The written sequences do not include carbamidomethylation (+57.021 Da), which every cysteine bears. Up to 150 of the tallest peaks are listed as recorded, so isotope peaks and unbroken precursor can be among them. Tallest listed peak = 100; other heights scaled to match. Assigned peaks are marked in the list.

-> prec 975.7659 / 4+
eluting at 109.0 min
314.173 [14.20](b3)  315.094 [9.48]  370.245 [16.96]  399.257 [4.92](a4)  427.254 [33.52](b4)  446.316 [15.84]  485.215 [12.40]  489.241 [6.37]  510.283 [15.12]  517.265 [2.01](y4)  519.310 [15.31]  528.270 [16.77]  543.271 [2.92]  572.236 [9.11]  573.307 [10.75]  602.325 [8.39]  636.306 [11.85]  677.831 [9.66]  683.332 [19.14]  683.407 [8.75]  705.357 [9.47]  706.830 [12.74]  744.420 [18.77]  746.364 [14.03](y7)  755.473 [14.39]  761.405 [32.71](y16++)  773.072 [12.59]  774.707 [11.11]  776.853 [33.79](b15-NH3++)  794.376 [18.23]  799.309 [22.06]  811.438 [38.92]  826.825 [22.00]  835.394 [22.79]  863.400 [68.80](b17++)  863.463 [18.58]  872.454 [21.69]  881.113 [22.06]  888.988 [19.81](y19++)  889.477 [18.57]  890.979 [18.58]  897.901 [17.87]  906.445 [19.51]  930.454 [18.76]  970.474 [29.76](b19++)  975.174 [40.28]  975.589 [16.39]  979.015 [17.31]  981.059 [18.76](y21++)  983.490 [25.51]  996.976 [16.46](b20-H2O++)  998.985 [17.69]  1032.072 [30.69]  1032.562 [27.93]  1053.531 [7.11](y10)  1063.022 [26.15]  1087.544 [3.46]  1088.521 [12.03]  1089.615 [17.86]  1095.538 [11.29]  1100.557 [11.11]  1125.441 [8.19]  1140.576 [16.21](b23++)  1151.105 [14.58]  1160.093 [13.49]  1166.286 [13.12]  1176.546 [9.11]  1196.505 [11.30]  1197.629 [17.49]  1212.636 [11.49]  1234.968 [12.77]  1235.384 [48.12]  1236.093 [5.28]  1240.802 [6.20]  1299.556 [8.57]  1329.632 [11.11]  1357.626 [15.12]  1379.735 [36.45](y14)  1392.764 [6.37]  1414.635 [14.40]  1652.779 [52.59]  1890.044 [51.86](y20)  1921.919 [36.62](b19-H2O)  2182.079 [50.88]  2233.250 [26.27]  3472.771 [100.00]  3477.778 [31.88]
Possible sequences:
#1 VVDIPQM[Oxidation]GTHSTADTVGLTALGVVAAAVGVHAVASAVDQR (prob. 0.90)
Calculated mass: 3899.0211 Da
Precursor error: +3.4 ppm
Bond coverage: 12 of 39
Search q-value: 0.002
Source protein: Hydrogenase-1 small chain (hyaA, P69739)
Protein's organism: Escherichia coli
Neutral mass: 3899.034 Da
Order taken from the database: V1-D3, P5-G17, L18-T19, G22-V23, A27-V30, H31-V33, A34-A36, V37-R40

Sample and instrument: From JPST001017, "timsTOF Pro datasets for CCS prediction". The sample was prepared from Escherichia coli. Tryptic digest of Escherichia coli proteins was fractionated by strong cation exchange (SCX) StageTips and measured on a trapped ion mobility instrument. The data serve to test a model that predicts peptide collision cross section (CCS) values. Proteolysis: trypsin. Instrument used: timsTOF Pro.